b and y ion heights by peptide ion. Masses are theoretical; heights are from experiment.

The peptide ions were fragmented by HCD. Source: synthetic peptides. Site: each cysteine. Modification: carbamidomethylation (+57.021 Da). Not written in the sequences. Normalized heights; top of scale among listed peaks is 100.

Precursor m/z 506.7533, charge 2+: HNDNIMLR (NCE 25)
175.119 15 y1
252.109 29 b2
288.203 2 y2
367.136 6 b3
419.243 6 y3
532.328 1 y4
594.263 6 b5
646.370 17 y5
725.304 8 b6
761.397 43 y6
838.388 6 b7
875.440 100 y7

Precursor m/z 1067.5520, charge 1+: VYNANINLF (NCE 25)
377.182 15 b3
393.213 7 y3
448.219 17 b4
562.262 53 b5
620.340 7 y5
675.346 100 b6
789.389 41 b7
902.473 66 b8

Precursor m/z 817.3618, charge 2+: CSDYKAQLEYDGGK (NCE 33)
147.113 19 y1
204.134 16 y2
248.070 17 b2
261.156 79 y3
363.097 100 b3
376.183 28 y4
526.160 15 b4
539.246 43 y5
554.785 11 y10 2+
636.317 11 y11 2+
668.289 30 y6
725.292 19 b6
781.373 23 y7
853.351 5 b7
909.431 14 y8
966.435 6 b8
980.468 70 y9
1108.563 24 y10
1271.627 5 y11

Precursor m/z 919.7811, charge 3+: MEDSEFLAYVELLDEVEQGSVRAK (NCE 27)
147.113 2 y1
218.150 2 y2
261.090 68 b2
374.251 7 y3
376.117 31 b3
463.149 13 b4
473.319 2 y4
551.796 2 y10 2+
560.352 4 y5
592.192 14 b5
609.310 2 y11 2+
617.373 10 y6
665.852 3 y12 2+
722.394 6 y13 2+
739.260 9 b6
745.432 9 y7
786.915 14 y14 2+
836.449 29 y15 2+
852.344 5 b7
874.474 16 y8
917.981 55 y16 2+
923.382 4 b8
953.499 100 y17 2+
973.543 10 y9
1010.042 70 y18 2+
1083.576 82 y19 2+
1086.445 1 b9
1102.585 13 y10
1148.097 29 y20 2+
1185.513 2 b10
1191.613 31 y21 2+
1217.612 20 y11
1249.126 85 y22 2+
1306.115 2 b23 2+
1313.648 22 y23 2+
1330.696 14 y12
1443.780 9 y13
1572.823 9 y14
1671.891 5 y15
1834.954 3 y16

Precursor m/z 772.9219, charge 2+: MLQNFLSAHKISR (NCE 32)
175.119 77 y1
245.132 30 b2
262.151 20 y2
375.235 27 y3
503.330 33 y4
634.302 32 b5
640.389 31 y5
642.350 51 b11 2+
650.860 43 y11 2+
707.402 45 y12 2+
711.426 45 y6
798.458 100 y7
911.542 96 y8
1058.611 43 y9
1172.653 83 y10
1283.693 31 b11
1300.712 33 y11

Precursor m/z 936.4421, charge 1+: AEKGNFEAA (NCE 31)
386.203 45 b4
500.246 100 b5
647.315 100 b6
736.362 79 y7
776.357 98 b7
847.394 39 b8

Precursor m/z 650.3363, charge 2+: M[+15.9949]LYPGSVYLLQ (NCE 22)
147.076 100 y1
260.160 60 y2
261.127 13 b2
373.245 7 y3
424.190 29 b3
536.308 11 y4
665.296 3 b6
764.365 19 b7
876.483 41 y8
927.428 35 b8
1039.546 3 y9
1040.512 65 b9
1152.630 3 y10
1153.596 62 b10

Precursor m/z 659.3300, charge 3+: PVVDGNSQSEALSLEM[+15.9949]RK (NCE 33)
147.113 7 y1
197.128 100 b2
225.628 2 y3 2+
296.197 15 b3
303.214 5 y2
346.692 3 y5 2+
390.208 10 y6 2+
411.224 16 b4
446.750 6 y7 2+
450.249 16 y3
468.245 4 b5
482.268 5 y8 2+
546.790 3 y9 2+
579.292 22 y4
582.288 12 b6
590.306 7 y10 2+
654.335 5 y11 2+
669.320 5 b7
692.376 18 y5
697.851 9 y12 2+
754.872 6 y13 2+
779.408 55 y6
783.383 27 y14 2+
797.379 7 b8
840.896 32 y15 2+
884.411 5 b9
890.431 49 y16 2+
892.492 24 y7
939.965 11 y17 2+
963.529 22 y8
1013.453 7 b10
1084.491 7 b11
1092.572 10 y9
1179.604 19 y10
1307.662 4 y11
1394.694 3 y12

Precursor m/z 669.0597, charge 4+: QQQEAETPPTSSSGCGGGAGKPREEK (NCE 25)
147.113 1 y1
257.124 1 b2
276.155 1 y2
385.183 1 b3
514.226 2 b4
514.778 1 y10 2+
521.911 1 y16 3+
543.289 1 y11 2+
585.263 2 b5
587.944 4 y18 3+
620.295 100 y19 3+
623.304 1 y12 2+
651.815 3 y13 2+
653.978 5 y20 3+
695.331 3 y14 2+
714.305 7 b6
720.671 1 y22 3+
738.847 4 y15 2+
782.363 7 y16 2+
806.371 1 y24 3+
815.353 14 b7
832.886 4 y17 2+
881.413 23 y18 2+
912.406 1 b8
929.939 9 y19 2+
980.463 1 y20 2+